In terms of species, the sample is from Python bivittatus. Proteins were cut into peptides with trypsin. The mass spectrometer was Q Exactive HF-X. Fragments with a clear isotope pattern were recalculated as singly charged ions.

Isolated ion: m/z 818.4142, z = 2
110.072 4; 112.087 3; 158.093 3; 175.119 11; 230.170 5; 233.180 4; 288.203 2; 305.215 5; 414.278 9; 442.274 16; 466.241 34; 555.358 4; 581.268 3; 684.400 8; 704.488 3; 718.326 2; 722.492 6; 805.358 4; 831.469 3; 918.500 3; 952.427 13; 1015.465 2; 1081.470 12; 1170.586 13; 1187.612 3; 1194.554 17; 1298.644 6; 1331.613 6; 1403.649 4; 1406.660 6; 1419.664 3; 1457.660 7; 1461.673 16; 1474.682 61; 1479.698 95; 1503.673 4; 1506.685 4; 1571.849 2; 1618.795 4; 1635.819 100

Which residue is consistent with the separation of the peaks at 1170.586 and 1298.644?
A difference of 128.058 is observed; it matches glutamine (Q), residue mass 128.059.

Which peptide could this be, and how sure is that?
[TMTpro]-HLEFSHDQYR - 99%

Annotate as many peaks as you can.
1635.819: p; 466.241: y3; 1194.554: y9; 442.274: b1; 1170.586: b7; 952.427: y7; 1081.470: y8; 175.119: y1; 414.278: a1; 684.400: b3; 1298.644: b8; 305.215: cleaved tag; 805.358: y6; 555.358: b2; 110.072: immonium H; 831.469: b4; 112.087: immonium R-NH3; 581.268: y4; 918.500: b5; 158.093: y1-NH3; 718.326: y5

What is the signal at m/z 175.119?
The peak at m/z 175.119 belongs to y1, i.e. the last residue (R), charge 1+.

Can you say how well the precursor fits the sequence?
Expected m/z 818.4136; deviation +0.8 ppm.